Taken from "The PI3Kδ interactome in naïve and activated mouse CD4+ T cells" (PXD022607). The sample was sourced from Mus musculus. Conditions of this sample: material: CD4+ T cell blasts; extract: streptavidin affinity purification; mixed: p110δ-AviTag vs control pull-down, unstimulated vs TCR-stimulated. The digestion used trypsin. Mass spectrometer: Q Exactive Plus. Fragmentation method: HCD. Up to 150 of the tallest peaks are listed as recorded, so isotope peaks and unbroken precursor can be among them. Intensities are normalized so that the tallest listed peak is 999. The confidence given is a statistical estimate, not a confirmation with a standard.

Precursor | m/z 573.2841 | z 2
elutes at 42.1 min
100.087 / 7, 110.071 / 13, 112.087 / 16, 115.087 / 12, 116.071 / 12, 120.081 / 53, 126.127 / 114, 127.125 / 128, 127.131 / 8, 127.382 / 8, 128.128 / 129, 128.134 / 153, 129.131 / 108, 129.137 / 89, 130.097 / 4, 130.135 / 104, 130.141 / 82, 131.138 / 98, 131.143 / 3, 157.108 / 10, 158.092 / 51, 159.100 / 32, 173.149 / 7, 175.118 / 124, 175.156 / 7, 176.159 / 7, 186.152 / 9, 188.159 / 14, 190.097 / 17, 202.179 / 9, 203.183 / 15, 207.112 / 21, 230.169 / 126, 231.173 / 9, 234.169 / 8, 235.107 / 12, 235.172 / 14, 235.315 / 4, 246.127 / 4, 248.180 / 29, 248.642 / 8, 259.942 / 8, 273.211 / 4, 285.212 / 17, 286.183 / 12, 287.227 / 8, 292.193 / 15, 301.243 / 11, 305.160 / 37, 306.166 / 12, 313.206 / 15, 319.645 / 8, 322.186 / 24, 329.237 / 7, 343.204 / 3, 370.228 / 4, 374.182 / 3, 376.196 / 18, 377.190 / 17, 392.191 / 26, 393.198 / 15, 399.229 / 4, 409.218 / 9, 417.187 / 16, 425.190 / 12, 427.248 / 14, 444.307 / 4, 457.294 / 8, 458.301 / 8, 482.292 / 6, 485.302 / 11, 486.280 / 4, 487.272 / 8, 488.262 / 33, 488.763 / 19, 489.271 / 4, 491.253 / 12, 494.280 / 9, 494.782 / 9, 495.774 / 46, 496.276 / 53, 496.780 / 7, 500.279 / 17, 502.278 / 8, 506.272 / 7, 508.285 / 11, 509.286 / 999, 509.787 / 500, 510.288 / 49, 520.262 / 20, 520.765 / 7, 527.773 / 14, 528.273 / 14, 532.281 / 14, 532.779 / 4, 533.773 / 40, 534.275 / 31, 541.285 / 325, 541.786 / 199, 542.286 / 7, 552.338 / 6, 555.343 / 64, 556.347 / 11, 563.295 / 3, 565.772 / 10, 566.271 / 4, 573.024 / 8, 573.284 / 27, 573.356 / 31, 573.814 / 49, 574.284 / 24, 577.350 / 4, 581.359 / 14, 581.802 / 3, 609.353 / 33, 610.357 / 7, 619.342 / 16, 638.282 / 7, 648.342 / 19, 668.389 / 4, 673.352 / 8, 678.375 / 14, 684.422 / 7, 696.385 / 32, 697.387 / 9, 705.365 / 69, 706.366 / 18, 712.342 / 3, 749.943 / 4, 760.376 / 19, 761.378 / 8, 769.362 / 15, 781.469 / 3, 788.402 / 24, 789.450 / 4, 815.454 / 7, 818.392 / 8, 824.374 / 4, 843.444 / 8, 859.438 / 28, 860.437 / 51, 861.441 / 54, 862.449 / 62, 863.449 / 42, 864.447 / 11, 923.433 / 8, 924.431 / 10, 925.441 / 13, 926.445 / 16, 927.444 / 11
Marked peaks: 112.087 (R-17 immonium) | 120.081 (F immonium) | 126.127 (reporter) | 127.125 (reporter) | 127.131 (reporter) | 128.128 (reporter) | 128.134 (reporter) | 129.131 (reporter) | 129.137 (reporter) | 130.135 (reporter) | 130.141 (reporter) | 131.138 (reporter) | 131.143 (reporter) | 157.108 (y1-18) | 158.092 (y1-17) | 175.118 (y1) | 230.169 (whole tag) | 231.173 (whole tag iso1) | 305.160 (y2-17) | 306.166 (y2-17 iso1) | 322.186 (y2) | 370.228 (b2-64) | 392.191 (y3-17) | 393.198 (y3-17 iso1) | 409.218 (y3) | 427.248 (b3-64) | 491.253 (b3) | 508.285 (y4) | 541.285 (p-64^2) | 541.786 (p-64^2 iso1) | 542.286 (p-64^2 iso2) | 573.284 (p^2) | 574.284 (b4-64) | 638.282 (b4) | 648.342 (y6-64) | 673.352 (b5-64) | 705.365 (y7-64) | 706.366 (y7-64 iso1) | 712.342 (y6) | 769.362 (y7) | 824.374 (b6)
Interpretation: [TMT6plex]-M[Oxidation]GGM[Oxidation]VSFR, probable
Precursor mass error: -3.1 ppm
Matched intensity: 42%
Source protein: Acetyl-CoA carboxylase 1 (Acaca, Q5SWU9)
Protein positions: 1232-1239
Species: Mus musculus
Measured neutral mass: 1144.554 Da
Order taken from the database: none